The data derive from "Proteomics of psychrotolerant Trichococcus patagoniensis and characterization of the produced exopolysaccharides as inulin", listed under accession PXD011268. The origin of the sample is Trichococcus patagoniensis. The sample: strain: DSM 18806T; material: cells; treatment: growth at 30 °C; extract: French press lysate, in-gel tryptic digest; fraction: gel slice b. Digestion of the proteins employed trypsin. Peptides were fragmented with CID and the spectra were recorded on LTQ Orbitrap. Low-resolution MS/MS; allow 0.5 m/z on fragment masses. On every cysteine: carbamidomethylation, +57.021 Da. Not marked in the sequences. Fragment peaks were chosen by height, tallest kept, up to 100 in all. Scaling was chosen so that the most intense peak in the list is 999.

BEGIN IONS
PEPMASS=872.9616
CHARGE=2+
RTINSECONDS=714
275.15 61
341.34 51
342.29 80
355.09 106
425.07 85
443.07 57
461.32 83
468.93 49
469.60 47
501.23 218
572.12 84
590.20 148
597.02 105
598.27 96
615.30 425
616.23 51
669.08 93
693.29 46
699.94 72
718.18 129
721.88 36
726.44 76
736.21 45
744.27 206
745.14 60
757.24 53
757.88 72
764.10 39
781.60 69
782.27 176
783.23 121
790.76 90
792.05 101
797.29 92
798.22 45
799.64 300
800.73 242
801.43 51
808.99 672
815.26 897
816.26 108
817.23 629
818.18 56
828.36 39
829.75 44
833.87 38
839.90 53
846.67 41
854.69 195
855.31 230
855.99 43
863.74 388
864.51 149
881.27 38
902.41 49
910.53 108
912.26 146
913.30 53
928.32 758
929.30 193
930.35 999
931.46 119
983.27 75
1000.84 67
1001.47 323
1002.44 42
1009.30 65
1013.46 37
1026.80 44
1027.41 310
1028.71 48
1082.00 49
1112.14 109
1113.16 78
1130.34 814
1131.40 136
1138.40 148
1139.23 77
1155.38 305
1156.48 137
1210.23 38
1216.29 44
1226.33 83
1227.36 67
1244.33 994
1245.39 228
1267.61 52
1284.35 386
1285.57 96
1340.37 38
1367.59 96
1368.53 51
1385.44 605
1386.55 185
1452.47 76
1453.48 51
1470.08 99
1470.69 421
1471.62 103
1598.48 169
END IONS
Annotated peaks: 275.15 y2 +KK, 501.23 y4 +PE, 615.30 y5 +N, 744.27 y6 +E, 815.26 y7 +A, 928.32 y8 +I, 1027.41 y9 +V, 1155.38 y10 +Q, 1284.35 y11 +E, 1385.44 y12 +T, 693.29 y12++, 757.24 y13++ +K, 461.32 b5, 590.20 b6 +E, 718.18 b7 +Q, 817.23 b8 +V, 930.35 b9 +I, 1001.47 b10 +A, 1130.34 b11 +E, 1244.33 b12 +N, 1470.69 b14 +PE, 1598.48 b15 +K, 598.27 y5-NH3, 797.29 y7-H2O, 1009.30 y9-H2O, 1138.40 y10-NH3, 1267.61 y11-NH3, 1367.59 y12-H2O, 443.07 b5-H2O, 572.12 b6-H2O, 912.26 b9-H2O, 983.27 b10-H2O, 1226.33 b12-H2O, 1452.47 b14-H2O, 902.41 a9, 863.74 precursor-H2O++, 616.23 y5 M+1, 745.14 y6 M+1, 816.26 y7 M+1, 818.18 b8 M+1, 929.30 y8 M+1, 931.46 b9 M+1, 1002.44 b10 M+1, 1131.40 b11 M+1, 1139.23 y10-NH3 M+1, 1156.48 y10 M+1, 1245.39 b12 M+1, 1386.55 y12 M+1, 1471.62 b14 M+1
Best match: SGSKTEQVIAENPEKK
P(correct): 0.99
Mods: none
Formula: C73H125N21O28
Mass error: +4.8 ppm
Matched intensity: 72%
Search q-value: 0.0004
Species: Trichococcus patagoniensis
Precursor neutral mass: 1743.909 Da
Order not shown by the fragments: S1-S3, P13-E14